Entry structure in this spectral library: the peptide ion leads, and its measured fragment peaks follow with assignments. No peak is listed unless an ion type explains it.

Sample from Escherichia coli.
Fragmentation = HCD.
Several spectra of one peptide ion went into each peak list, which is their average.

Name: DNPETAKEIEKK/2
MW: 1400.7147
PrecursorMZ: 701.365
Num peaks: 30
129.102 37 y1-H2O
130.087 9 y1-NH3
147.113 22 y1
199.108 8 PE-CO internal
202.083 6 a2
212.067 4 b2-H2O
213.051 6 b2-NH3
227.103 16 PE internal
230.077 23 b2
275.208 23 y2
327.131 3 b3
328.151 6 PET internal
404.251 4 y3
439.147 3 b4-NH3
517.335 4 y4
577.825 15 y10-H2O++
586.830 100 y10++
610.247 3 b6-H2O
635.341 5 y11-NH3++
643.851 17 y11++
646.380 5 y5
692.359 10 parent-H2O++
692.854 20 parent-NH3++
774.473 7 y6
845.510 11 y7
885.397 5 b8
946.556 22 y8
1075.598 7 y9
1127.522 8 b10
1172.651 22 y10
Assignment confidence: secure

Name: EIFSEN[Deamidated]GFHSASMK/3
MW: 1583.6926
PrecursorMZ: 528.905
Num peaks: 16
120.081 100 imm(F)
129.102 18 y1-H2O
130.086 11 y1-NH3
147.113 15 y1
215.139 41 a2
243.134 4 b2
330.662 5 y6++
432.705 7 y8++
490.219 11 y9++
523.256 13 y5
545.735 8 y10-H2O++
598.256 7 y11++
660.311 8 y6
807.390 3 y7
864.401 6 y8
979.432 14 y9
Assignment confidence: secure

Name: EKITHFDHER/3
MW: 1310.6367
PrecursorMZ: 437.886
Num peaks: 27
102.055 33 a1
110.072 100 imm(H)
112.087 10 imm(R-NH3)
120.081 75 imm(F)
175.119 72 y1
211.119 7 TH-CO internal
221.114 18 y3++
239.113 37 TH internal
240.134 73 b2-H2O
296.165 11 b5-H2O++
304.161 22 y2
352.161 22 y5++
352.199 8 ITH internal
353.217 14 b3-H2O
420.690 87 y6++
431.883 87 parent-H2O+++
441.220 72 y3
462.210 13 y7-H2O++
471.213 74 y7++
518.751 9 y8-H2O++
527.756 51 y8++
556.246 53 y4
591.325 16 b5-H2O
591.798 9 y9++
703.314 93 y5
840.373 16 y6
941.419 8 y7
Assignment confidence: secure

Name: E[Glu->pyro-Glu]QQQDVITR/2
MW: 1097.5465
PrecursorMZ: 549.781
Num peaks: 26
158.093 9 y1-NH3
175.119 54 y1
212.103 22 a2
222.087 9 b2-H2O
223.071 8 b2-NH3
240.098 75 b2
257.124 17 QQ internal
259.140 13 y2-NH3
276.166 85 y2
351.129 25 b3-NH3
368.156 43 b3
372.151 9 QQD internal
385.181 8 QQQ internal
389.250 100 y3
421.230 28 y7-H2O++
488.319 53 y4
496.216 8 b4
594.214 17 b5-NH3
603.346 84 y5
611.242 21 b5
713.392 6 y6-H2O
714.379 19 y6-NH3
731.404 58 y6
842.435 24 y7-NH3
859.461 18 y7
970.492 8 y8-NH3
Assignment confidence: secure

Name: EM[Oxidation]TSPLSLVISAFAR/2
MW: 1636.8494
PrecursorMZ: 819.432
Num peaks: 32
120.081 17 imm(F)
167.081 9 SP-H2O internal
175.119 27 y1
183.149 14 PL-CO internal
185.092 8 SP internal
211.144 7 PL internal
213.087 10 b2-CH4SO
246.156 4 y2
249.091 3 a2
259.074 34 b2-H2O
277.085 24 b2
314.136 3 b3-CH4SO
360.122 15 b3-H2O
378.133 7 b3
393.222 4 y3
411.259 8 PLSL internal
447.154 12 b4-H2O
464.259 7 y4
465.165 4 b4
510.329 5 PLSLV internal
551.294 21 y5
587.352 7 y11++
664.378 26 y6
763.446 28 y7
876.531 20 y8
963.562 44 y9
1076.646 10 y10
1155.689 3 y11-H2O
1156.676 3 y11-NH3
1173.699 100 y11
1260.732 17 y12
1361.780 22 y13
Assignment confidence: secure